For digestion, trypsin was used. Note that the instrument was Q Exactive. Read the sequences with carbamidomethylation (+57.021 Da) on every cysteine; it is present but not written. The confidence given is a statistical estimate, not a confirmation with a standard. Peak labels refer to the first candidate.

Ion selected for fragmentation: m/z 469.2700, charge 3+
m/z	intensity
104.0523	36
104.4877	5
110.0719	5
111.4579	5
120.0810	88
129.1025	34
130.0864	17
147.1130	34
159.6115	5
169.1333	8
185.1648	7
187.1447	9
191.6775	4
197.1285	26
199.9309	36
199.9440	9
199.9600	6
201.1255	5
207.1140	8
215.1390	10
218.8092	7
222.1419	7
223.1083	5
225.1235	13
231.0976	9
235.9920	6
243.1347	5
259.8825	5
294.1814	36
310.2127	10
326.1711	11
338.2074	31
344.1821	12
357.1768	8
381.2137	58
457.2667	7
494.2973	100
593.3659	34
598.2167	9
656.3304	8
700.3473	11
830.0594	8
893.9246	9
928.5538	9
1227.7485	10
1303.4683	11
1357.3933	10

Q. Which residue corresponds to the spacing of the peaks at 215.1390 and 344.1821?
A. The separation is 129.0431, consistent with glutamate (E) at residue mass 129.0426.

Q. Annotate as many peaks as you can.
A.
imm(F) 120.0810
y1-H2O 129.1025
y1-NH3 130.0864
y1 147.1130
a2 187.1447
b2-H2O 197.1285
LS internal 201.1255
b2 215.1390
EL-H2O internal 225.1235
TE internal 231.0976
EL internal 243.1347
y2 294.1814
b3-H2O 326.1711
b3 344.1821
LEN internal 357.1768
y3 381.2137
b4 457.2667
y4 494.2973
y5 593.3659
b6 700.3473

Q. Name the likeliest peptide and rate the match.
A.
- ITELENLVLSFK, probability 0.99